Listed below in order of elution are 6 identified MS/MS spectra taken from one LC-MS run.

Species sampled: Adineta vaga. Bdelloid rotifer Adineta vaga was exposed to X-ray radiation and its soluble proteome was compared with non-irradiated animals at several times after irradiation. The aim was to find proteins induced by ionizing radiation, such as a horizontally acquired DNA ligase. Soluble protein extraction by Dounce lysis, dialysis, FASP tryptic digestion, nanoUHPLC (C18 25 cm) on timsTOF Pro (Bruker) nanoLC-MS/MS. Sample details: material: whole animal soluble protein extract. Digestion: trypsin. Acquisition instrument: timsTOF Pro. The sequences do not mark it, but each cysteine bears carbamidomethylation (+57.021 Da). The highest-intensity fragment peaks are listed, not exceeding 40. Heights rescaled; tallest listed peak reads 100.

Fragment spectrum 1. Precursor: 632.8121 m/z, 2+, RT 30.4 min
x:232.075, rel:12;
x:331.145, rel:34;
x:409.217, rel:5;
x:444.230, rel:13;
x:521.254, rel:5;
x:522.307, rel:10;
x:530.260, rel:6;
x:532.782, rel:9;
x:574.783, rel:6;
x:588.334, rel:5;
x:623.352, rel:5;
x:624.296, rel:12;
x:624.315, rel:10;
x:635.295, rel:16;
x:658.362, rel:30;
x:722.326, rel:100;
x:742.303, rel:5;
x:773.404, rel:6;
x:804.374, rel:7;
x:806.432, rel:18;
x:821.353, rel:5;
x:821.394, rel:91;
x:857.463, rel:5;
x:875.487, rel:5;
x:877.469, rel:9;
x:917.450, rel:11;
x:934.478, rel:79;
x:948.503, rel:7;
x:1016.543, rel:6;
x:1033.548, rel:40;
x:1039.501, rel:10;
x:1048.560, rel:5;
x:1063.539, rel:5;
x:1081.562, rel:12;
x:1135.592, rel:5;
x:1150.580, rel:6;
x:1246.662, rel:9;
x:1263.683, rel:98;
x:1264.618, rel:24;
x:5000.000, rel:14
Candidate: NSDAAFHLYAR
Probability: 90%
What each peak is:
  409.217 y(3)
  522.307 y(4)
  624.296 precursor-NH3++
  806.432 y(6)
  877.469 y(7)
  948.503 y(8)
  1063.539 y(9)
  1150.580 y(10)
  1264.618 precursor

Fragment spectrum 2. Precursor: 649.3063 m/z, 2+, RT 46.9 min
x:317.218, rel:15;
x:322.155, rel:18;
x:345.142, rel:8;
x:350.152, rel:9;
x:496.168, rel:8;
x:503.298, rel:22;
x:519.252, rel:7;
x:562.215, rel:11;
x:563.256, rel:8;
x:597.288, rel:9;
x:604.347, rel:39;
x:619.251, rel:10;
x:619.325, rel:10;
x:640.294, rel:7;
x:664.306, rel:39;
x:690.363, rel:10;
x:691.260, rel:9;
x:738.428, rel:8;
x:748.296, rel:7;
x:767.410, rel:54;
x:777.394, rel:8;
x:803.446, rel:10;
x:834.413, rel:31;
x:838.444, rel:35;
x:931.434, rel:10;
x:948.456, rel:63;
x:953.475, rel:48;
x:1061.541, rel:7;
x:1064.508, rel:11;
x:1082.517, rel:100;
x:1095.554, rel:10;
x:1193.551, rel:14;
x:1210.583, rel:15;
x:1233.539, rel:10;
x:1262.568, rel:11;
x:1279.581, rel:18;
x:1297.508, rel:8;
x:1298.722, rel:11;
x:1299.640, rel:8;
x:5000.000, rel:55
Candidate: YWNGITCIDR
Probability: 99%
What each peak is:
  322.155 a(2)
  350.152 b(2)
  563.256 y(4)
  640.294 precursor-H2O++
  664.306 y(5)
  777.394 y(6)
  834.413 y(7)
  931.434 y(8)-NH3
  948.456 y(8)

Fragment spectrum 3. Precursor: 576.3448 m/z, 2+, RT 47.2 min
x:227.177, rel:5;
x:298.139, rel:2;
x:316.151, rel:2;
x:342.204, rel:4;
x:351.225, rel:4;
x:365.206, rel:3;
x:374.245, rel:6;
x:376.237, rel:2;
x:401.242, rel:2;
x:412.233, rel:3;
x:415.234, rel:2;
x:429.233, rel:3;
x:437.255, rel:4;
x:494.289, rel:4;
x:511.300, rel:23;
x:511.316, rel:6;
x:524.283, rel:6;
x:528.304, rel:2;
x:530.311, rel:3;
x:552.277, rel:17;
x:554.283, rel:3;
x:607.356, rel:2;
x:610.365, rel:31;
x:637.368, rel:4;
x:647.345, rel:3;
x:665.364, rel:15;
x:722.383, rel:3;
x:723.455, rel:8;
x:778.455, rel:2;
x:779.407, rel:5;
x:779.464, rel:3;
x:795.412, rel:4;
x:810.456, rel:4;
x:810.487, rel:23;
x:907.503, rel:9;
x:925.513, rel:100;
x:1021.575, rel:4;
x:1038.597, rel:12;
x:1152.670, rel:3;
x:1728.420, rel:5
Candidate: LIDSIVHLGGK
Probability: 99%
What each peak is:
  227.177 b(2)
  298.139 int(IDS-H2O)
  316.151 int(IDS)
  342.204 b(3)
  374.245 y(4)
  401.242 a(4)
  429.233 b(4)
  437.255 int(SIVH)
  494.289 b(10)-H2O++
  511.300 y(5)
  610.365 y(6)
  723.455 y(7)
  778.455 b(7)
  810.487 y(8)
  907.503 y(9)-H2O
  925.513 y(9)
  1021.575 y(10)-NH3
  1038.597 y(10)

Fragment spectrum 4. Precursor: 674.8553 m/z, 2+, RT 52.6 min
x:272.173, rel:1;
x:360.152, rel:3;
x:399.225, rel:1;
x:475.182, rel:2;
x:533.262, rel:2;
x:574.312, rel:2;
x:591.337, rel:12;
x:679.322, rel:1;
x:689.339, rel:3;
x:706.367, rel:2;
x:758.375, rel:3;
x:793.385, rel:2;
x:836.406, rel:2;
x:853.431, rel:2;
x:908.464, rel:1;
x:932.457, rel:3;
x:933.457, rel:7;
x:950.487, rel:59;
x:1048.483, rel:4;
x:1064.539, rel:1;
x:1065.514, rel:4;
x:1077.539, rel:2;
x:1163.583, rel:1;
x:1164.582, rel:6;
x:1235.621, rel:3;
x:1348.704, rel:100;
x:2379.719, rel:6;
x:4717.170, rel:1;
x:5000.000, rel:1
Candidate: LAVDPFDYRPR
Probability: 99%
What each peak is:
  272.173 y(2)
  399.225 b(4)
  475.182 int(DPFD)
  533.262 y(8)++
  574.312 y(4)-NH3
  591.337 y(4)
  679.322 int(PFDYR)
  689.339 y(5)-NH3
  706.367 y(5)
  758.375 b(7)
  836.406 y(6)-NH3
  853.431 y(6)
  933.457 y(7)-NH3
  950.487 y(7)
  1048.483 y(8)-NH3
  1065.514 y(8)
  1077.539 b(9)
  1164.582 y(9)
  1235.621 y(10)
  1348.704 precursor

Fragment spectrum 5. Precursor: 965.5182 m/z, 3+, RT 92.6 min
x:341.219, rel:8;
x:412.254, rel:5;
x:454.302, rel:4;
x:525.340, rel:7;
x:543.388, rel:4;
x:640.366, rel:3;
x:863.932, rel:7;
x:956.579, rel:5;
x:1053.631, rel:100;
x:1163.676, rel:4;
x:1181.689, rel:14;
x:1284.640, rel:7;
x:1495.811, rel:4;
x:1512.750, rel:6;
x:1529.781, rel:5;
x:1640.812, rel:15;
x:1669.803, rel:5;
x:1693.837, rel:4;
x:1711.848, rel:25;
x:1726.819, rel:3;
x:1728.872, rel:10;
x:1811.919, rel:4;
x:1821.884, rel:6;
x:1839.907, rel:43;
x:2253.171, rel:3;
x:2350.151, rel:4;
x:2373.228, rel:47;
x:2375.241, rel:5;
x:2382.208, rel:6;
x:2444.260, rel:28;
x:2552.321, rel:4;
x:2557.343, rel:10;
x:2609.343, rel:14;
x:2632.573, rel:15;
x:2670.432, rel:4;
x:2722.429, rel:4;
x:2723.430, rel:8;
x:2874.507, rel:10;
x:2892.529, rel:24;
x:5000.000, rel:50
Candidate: GIIGGLEM[Oxidation]FHQTVDQAQPGDQLGILLK
Probability: 90%
What each peak is:
  341.219 b(4)
  412.254 int(QLGI)
  543.388 y(5)
  640.366 b(7)
  956.579 y(9)
  1053.631 y(10)
  1163.676 y(11)-H2O
  1181.689 y(11)
  1495.811 y(14)

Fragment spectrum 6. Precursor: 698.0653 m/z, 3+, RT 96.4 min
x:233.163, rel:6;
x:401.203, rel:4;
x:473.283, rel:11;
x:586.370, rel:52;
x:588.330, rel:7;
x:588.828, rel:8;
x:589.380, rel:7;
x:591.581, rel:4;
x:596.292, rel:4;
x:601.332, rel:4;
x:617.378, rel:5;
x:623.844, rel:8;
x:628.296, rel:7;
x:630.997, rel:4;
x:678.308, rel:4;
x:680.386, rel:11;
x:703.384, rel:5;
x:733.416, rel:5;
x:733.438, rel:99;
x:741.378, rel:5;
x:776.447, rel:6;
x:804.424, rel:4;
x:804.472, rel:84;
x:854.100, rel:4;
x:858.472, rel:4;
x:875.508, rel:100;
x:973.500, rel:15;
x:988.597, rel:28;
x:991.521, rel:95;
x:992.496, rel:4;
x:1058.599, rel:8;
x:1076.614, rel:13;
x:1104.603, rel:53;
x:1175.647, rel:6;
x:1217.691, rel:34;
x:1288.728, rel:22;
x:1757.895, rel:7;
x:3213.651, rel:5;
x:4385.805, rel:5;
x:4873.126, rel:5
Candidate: LLHPGVGTTDILAAFINAIR
Probability: 90%
What each peak is:
  473.283 y(4)
  586.370 y(5)
  589.380 a(6)
  617.378 b(6)
  680.386 b(14)++
  733.438 y(6)
  804.472 y(7)
  875.508 y(8)
  988.597 y(9)
  991.521 b(10)
  1076.614 a(11)
  1104.603 b(11)
  1217.691 b(12)
  1288.728 b(13)